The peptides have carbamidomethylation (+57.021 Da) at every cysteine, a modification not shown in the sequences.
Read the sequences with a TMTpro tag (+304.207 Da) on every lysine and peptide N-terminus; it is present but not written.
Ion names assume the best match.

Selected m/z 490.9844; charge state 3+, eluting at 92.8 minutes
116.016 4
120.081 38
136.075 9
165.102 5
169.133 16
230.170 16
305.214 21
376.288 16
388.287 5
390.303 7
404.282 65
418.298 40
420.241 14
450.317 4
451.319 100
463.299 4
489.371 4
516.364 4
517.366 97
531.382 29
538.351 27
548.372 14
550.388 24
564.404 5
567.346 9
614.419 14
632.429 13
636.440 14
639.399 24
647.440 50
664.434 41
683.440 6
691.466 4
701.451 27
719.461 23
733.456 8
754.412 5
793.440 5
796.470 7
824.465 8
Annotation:
| m/z | ion |
|---|---|
| 451.319 | y1 +K |
| 538.351 | y2 +S |
| 639.399 | y3 +T |
| 418.298 | b1 +L |
| 531.382 | b2 +L |
| 632.429 | b3 +T |
| 719.461 | b4 +S |
| 614.419 | b3-H2O |
| 701.451 | b4-H2O |
| 390.303 | a1 |
| 691.466 | a4 |
| 305.214 | intact tag |
Interpretation: LLTSITSK
Confidence: 0.99
Formula: C54[13C]14H121N11[15N]4O19 | Intensity explained: 40% | Protein match: Anillin (Anln, Q8K298) | Species: Mus musculus | Observed mass: 1469.931 Da

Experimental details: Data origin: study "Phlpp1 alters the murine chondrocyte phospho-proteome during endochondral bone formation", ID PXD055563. The sample was sourced from Mus musculus. Recorded for this sample: material: chondrocytes; extract: total protein (unenriched); fraction: 01. The protease here was trypsin. Mass spectrometer: Orbitrap Fusion Lumos.